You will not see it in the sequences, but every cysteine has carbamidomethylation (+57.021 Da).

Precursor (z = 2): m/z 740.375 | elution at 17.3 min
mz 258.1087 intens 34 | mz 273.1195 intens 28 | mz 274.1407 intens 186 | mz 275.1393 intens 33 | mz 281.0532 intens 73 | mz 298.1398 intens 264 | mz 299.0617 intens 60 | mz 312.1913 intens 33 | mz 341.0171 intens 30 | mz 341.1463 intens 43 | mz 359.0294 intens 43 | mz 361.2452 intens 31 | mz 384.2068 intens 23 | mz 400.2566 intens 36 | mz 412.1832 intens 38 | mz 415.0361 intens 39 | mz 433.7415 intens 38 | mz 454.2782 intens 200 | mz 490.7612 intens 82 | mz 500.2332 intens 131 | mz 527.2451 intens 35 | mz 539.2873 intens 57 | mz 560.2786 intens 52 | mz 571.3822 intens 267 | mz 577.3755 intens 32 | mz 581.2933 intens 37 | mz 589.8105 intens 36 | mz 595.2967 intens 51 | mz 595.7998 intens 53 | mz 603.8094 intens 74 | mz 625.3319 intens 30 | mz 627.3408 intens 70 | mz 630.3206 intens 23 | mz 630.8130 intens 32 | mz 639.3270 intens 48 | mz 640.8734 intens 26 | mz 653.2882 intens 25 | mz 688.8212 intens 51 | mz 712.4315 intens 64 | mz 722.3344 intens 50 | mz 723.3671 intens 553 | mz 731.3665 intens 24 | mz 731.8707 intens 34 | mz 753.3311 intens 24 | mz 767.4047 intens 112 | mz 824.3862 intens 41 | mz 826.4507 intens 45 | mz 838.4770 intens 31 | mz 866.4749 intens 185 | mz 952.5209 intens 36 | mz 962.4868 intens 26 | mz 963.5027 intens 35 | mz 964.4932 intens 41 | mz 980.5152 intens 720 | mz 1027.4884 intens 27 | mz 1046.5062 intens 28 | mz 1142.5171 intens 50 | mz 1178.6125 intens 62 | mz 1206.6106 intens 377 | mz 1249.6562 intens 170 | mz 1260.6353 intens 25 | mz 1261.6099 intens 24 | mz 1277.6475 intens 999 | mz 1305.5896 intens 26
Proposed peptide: RSPLPSEVNPEAPS (confidence 99%)
Mods: none | Calculated mass: 1478.7365 Da | Bonds covered: 7 of 13 | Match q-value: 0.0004 | Peptide ends: one end was not made by the enzyme
Matched peaks: y3 = 274.1407; int. PEA = 298.1398; int. NPE = 341.1463; b7(2+) = 384.2068; int. NPEA = 412.1832; b8(2+) = 433.7415; b4 = 454.2782; b9(2+) = 490.7612; y5 = 500.2332; int. PSEVN = 527.2451; b10(2+) = 539.2873; b11-NH3(2+) = 595.2967; b11-NH3(2+) M+1 = 595.7998; b11(2+) = 603.8094; b12-H2O(2+) = 630.3206; b12-NH3(2+) = 630.8130; b12(2+) = 639.3270; precursor-H2O(2+) = 731.3665; precursor-H2O(2+) M+1 = 731.8707; b7 = 767.4047; y8-H2O = 824.3862; a8 = 838.4770; b8 = 866.4749; a9 = 952.5209; b9 = 980.5152; a11 = 1178.6125; b11 = 1206.6106; a12 = 1249.6562; b12 = 1277.6475

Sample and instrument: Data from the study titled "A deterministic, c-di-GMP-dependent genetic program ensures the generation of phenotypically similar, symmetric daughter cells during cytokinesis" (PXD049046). The sample comes from Myxococcus xanthus. Conditions of this sample: material: cells; treatment: biotin 100 µM and cephalexin 35 µg/ml; time: 4 h; medium: 1% CTT liquid medium; extract: streptavidin enrichment of biotinylated proteins, on-bead tryptic digest. The sample was digested using trypsin. Fragmentation was carried out by HCD, with Orbitrap Exploris 480 as the instrument.